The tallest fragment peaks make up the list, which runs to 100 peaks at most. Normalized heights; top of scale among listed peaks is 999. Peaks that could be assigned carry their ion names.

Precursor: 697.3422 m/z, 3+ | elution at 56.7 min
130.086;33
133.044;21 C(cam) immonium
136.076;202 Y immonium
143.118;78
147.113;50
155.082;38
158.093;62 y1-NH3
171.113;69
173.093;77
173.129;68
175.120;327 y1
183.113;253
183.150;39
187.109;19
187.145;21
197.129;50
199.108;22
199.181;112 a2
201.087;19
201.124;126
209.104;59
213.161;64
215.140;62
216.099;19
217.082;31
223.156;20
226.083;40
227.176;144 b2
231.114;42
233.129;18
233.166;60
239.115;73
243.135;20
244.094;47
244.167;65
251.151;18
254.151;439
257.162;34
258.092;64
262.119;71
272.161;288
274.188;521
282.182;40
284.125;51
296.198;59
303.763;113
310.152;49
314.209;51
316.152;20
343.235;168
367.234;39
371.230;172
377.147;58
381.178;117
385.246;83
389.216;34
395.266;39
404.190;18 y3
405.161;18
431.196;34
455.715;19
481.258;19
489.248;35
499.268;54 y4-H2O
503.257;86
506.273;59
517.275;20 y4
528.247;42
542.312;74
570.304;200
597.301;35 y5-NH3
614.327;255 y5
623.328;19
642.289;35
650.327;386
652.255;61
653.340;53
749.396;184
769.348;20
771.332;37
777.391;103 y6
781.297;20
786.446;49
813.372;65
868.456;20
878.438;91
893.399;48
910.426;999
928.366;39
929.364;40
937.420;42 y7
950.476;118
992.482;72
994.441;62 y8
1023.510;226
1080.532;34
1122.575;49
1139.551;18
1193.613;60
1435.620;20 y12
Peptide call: ILLSVEPTDQGC(cam)YPLNDR, very likely
Elemental formula: C90H144N24O31S
Calculated monoisotopic mass: 2089.0150 Da
Mass error: -4.9 ppm
Backbone bonds with an ion: 9 of 17
Source protein: Filamin-binding LIM protein 1 (FBLIM1, A0A9L0TFF3)
Stretches of unproven order: L3-E6, P7-Q10, N16-D17

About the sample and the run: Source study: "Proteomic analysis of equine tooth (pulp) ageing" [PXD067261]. The sample comes from Equus caballus. The sample: material: dental pulp of cheek tooth; extract: guanidine hydrochloride extract. Protease: trypsin. The spectra were recorded on Q Exactive HF.